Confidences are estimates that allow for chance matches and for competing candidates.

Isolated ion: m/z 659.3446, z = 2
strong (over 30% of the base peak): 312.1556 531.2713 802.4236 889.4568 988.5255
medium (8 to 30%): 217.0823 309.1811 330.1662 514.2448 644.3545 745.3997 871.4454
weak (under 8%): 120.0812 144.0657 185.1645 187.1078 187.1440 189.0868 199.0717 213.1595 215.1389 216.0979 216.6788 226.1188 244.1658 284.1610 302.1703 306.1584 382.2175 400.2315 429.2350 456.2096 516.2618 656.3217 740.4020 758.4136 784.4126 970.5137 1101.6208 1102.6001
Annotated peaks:
y8 889.4568
y9 988.5255
b3-H2O 312.1556
y4 531.2713
y7 802.4236
b3 330.1662
b2 217.0823
y5 644.3545
y4-NH3 514.2448
y6 745.3997
y8-H2O 871.4454
b2-H2O 199.0717
b4 429.2350
a2 189.0868
y9-H2O 970.5137
internal IV-CO 185.1645
y7-H2O 784.4126
internal PQ 226.1188
internal IV 213.1595
internal VS 187.1078
y2 306.1584
a3 302.1703
b7-H2O 656.3217
b5 516.2618
internal TI 215.1389
internal PQR 382.2175
internal TI-CO 187.1440
Likeliest peptide: DTIVSGTLPQRM, probability 0.99
PTMs: none; Elemental formula: C55H96N16O19S; Calculated monoisotopic mass: 1316.6758 Da; Backbone bonds with an ion: 8 of 11; From protein: Fatty acid synthase (FASN, P49327); Taxon: Homo sapiens; Residues the ladder does not order: D1-T2, P9-Q10, R11-M12

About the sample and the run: Species of origin: Homo sapiens. There was no protease digestion in this experiment. Measurements were performed with orbitrap as the instrument.